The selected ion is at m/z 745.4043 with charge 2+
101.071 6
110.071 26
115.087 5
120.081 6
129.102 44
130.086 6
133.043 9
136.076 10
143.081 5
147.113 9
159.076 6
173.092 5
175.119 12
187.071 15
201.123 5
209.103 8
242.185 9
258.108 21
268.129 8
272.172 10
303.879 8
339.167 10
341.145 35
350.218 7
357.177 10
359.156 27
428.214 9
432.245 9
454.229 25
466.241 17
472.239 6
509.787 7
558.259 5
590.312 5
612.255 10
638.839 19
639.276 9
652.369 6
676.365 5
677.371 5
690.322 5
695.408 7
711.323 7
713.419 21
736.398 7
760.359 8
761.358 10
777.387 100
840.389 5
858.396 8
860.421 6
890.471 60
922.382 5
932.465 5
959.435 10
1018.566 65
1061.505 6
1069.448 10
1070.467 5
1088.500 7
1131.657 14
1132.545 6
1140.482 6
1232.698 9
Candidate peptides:
1) DAATIKLPVDQYR (confidence 0.99)
Chemical formula: C66H108N18O21 | Mass error: +0.3 ppm | Share of listed intensity explained: 60% | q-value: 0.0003 | Organism: Homo sapiens | Order not fixed by the main ion series: D1-A2, P8-D10, Q11-Y12
Marked peaks: 101.071 imm. Q; 115.087 int(AA-28); 136.076 imm. Y; 143.081 int(AA); 159.076 a2; 173.092 int(AT); 175.119 y1; 187.071 b2; 242.185 int(IK); 258.108 b3; 341.145 b4-18; 359.156 b4; 454.229 b5-18; 466.241 y3; 472.239 b5; 509.787 y8^2; 652.369 y11^2; 695.408 b7-18; 713.419 b7; 736.398 precursor-18^2; 760.359 y6-17; 777.387 y6; 890.471 y7; 1018.566 y8; 1131.657 y9; 1232.698 y10

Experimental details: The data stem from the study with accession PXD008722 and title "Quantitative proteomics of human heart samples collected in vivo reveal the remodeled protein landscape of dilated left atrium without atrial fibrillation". The origin of the sample is Homo sapiens. Experimental condition: material: right atrium biopsy; clinical group: mitral valve regurgitation; fraction: 4. Peptides were produced with trypsin as the protease. How were the spectra acquired? On Q Exactive, using HCD.